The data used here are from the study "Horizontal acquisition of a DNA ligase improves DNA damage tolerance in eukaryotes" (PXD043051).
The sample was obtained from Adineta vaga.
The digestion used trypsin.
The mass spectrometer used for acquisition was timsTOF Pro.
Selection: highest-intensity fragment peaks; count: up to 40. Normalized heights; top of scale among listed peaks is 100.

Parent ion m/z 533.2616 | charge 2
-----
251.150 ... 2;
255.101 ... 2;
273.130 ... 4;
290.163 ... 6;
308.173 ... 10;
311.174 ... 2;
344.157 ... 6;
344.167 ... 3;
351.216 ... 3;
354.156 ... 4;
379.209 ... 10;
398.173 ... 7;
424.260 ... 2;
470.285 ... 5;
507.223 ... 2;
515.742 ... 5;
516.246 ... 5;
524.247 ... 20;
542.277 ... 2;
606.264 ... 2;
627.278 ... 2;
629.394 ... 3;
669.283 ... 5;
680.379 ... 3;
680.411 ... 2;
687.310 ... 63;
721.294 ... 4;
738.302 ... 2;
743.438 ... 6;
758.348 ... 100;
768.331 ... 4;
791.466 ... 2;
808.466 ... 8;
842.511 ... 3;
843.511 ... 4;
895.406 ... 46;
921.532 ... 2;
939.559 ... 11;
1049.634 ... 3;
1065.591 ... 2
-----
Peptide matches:
1. GLHAYYADR, confident, 99%
Mods: none; Measured neutral mass: 1064.509 Da
Fragment assignments:
758.348  y6
687.310  y5
895.406  y7
524.247  y4
379.209  b4
308.173  b3
398.173  internal AYY
290.163  b3-H2O
344.157  y5++
351.216  a4
344.167  b6-H2O++
542.277  b5
251.150  internal LH
507.223  y4-NH3